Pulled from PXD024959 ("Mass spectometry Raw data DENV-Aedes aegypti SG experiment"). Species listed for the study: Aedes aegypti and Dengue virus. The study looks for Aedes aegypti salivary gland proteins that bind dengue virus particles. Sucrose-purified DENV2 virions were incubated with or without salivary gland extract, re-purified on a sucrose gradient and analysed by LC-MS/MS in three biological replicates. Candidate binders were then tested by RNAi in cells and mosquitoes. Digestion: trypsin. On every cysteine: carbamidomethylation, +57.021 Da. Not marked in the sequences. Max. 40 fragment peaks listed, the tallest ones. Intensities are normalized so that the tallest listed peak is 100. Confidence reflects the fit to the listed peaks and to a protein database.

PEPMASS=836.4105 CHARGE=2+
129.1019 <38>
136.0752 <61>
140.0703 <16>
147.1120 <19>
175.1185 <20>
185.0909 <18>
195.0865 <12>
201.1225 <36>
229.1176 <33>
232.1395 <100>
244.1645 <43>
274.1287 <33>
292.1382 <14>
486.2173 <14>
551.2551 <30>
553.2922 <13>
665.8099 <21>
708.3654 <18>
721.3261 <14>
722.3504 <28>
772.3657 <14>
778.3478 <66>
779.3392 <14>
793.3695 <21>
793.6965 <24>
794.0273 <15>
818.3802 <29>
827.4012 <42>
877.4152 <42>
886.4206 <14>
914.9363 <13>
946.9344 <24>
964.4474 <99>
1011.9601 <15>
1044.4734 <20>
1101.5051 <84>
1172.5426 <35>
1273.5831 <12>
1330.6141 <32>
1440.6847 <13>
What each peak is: y1 at 175.12, y2 at 232.14, y6 at 721.33, y7 at 778.35, y8 at 877.42, y9 at 964.45, y10 at 1101.51, y10++ at 551.26, y11 at 1172.54, y12 at 1273.58, y13 at 1330.61, y13++ at 665.81, y14++ at 722.35, b2 at 229.12, b7 at 708.37, b14 at 1440.68, b6-H2O at 553.29, a2 at 201.12, precursor-H2O++ at 827.40
Peptide: EVLGTAHSVGCTIDGR, confident, 99%
Chemical formula: C68H114N22O25S
Calculated monoisotopic mass: 1670.8046 Da
Precursor mass error: +1.1 ppm
Bonds covered: 11 of 15
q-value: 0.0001
Protein: Large ribosomal subunit protein uL11 (AaeL_AAEL014562, Q1DH64)
Taxon: Aedes aegypti
Order not shown by the fragments: E1-V2, C11-D14